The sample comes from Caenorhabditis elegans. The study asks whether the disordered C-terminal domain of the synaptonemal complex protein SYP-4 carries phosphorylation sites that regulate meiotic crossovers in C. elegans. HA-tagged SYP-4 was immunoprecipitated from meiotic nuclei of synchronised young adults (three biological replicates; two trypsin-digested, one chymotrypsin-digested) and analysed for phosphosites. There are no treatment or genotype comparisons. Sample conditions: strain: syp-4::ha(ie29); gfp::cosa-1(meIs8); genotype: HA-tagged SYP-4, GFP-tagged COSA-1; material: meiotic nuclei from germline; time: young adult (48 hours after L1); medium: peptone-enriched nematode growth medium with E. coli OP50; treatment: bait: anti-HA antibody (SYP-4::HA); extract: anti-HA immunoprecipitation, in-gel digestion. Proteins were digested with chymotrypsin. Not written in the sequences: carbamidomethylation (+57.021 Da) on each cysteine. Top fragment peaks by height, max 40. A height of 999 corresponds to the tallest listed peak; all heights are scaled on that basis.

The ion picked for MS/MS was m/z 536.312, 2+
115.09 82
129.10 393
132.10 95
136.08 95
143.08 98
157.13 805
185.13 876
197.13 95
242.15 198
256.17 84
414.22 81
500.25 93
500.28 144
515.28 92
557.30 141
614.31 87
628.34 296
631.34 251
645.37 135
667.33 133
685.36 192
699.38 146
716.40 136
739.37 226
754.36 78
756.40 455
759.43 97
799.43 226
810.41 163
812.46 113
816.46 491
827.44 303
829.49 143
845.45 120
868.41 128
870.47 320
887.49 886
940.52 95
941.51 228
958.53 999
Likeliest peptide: IAAGKKDGAQL (0.99)
Formula: C46H82N14O15
Intensity explained: 61%
Species: Caenorhabditis elegans
Neutral mass: 1070.609 Da
Residues the ladder does not order: K6-A9
Annotation:
ion	m/z
y10	958.53
y9	887.49
b2	185.13
a2	157.13
y8	816.46
y9-NH3	870.47
y6	631.34
y10-NH3	941.51
y8-NH3	799.43
y2-H2O	242.15
b9	812.46
int. AA	143.08
y7	759.43
b10	940.52
y1	132.10
y6-NH3	614.31
b3	256.17
int. AA-CO	115.09